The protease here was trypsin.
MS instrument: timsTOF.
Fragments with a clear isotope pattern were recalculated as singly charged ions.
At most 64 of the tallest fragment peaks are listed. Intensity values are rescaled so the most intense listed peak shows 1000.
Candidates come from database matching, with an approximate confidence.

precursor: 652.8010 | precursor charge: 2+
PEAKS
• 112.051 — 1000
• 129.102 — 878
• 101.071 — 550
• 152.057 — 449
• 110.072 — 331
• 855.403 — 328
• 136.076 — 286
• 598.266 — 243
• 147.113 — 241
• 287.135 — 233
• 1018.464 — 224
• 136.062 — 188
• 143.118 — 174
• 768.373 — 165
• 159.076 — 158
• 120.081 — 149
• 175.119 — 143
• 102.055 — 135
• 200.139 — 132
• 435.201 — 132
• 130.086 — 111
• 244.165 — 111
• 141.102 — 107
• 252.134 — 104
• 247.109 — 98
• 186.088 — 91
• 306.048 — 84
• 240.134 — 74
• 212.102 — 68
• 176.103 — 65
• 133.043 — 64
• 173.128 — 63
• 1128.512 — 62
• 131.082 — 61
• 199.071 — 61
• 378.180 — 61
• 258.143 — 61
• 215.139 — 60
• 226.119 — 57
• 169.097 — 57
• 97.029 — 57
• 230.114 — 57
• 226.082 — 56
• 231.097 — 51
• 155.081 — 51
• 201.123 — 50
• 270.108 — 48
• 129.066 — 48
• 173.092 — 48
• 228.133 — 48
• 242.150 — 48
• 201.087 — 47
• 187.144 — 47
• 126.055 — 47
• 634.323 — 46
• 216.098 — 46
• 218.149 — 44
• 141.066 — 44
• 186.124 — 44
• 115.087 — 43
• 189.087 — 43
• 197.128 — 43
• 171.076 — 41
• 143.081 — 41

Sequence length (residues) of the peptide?
Length: 12 residues.

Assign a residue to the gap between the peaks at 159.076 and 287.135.
Difference 128.059, in line with glutamine (Q) (residue mass 128.059).

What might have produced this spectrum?
TGQYSGIYGC(cam)AK
Conf.: 0.99
Lower-ranked matches: none in contention

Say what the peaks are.
101.071: Imm-Q, 129.102: y1-H2O, 130.086: y1-NH3, 131.082: a2, 133.043: Imm-C(cam), 136.076: Imm-Y, 141.066: b2-H2O, 147.113: y1, 159.076: b2, 200.139: y2-H2O, 201.123: y2-NH3, 218.149: y2, 240.134: int(SGI-H2O), 258.143: int(SGI), 270.108: b3-NH3, 287.135: b3, 378.180: y3, 435.201: y4, 598.266: y5, 768.373: y7, 855.403: y8, 1018.464: y9, 1128.512: y10-H2O